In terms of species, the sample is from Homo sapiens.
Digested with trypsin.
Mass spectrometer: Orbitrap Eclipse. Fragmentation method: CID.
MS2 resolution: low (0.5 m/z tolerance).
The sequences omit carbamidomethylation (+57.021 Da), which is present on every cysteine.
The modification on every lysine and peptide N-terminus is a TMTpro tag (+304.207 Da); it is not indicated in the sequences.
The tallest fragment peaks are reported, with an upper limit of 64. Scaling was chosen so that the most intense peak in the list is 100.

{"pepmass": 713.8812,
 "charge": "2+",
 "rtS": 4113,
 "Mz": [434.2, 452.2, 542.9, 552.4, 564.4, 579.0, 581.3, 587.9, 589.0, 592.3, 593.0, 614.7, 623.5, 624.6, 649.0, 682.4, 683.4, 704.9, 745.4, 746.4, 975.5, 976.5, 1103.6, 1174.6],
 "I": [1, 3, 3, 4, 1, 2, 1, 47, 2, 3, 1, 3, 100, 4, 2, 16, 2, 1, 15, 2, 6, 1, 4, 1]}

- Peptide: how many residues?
  10 residues in total.

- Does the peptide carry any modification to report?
  Negative.

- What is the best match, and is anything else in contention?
  1. EFTPPVQAAY [0.99]

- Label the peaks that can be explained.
  452.2 y4; 581.3 b2; 682.4 b3; 683.4 b3 iso1; 745.4 y7; 746.4 y7 iso1; 1103.6 b7; 1174.6 b8